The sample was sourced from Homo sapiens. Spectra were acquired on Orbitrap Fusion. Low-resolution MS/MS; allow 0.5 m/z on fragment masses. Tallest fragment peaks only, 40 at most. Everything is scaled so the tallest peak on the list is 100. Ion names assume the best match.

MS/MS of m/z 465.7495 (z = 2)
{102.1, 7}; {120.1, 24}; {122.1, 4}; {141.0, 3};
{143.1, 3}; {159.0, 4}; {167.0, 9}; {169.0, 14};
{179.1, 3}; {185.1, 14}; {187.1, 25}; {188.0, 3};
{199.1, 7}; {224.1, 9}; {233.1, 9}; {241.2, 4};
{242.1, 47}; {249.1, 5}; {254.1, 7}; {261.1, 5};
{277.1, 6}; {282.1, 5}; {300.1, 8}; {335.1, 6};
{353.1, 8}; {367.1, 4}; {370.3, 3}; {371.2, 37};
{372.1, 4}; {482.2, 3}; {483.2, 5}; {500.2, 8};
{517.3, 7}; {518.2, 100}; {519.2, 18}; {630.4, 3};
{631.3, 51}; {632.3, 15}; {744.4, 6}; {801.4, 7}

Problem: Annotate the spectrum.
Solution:
* 102.1 = a1
* 120.1 = immonium F
* 159.0 = a2
* 167.0 = y1-H2O
* 169.0 = b2-H2O
* 185.1 = y1
* 187.1 = b2
* 224.1 = y2-H2O
* 242.1 = y2
* 282.1 = b3-H2O
* 300.1 = b3
* 353.1 = y3-H2O
* 371.2 = y3
* 372.1 = y3 13C
* 500.2 = y4-H2O
* 518.2 = y4
* 519.2 = y4 13C
* 631.3 = y5
* 632.3 = y5 13C
* 744.4 = y6
* 801.4 = y7

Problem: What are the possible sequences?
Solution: EGLLFEGR[Label:13C(6)15N(4)]
Probability correct: 0.99

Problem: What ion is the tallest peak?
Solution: m/z 518.2 is identified as y4, representing the last 4 residues (FEGR), charge 1+.

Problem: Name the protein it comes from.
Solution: Hexokinase-1 (HK1, P19367), residues 316 to 323.

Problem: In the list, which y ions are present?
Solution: y1, y2, y3, y4, y5, y6 and y7.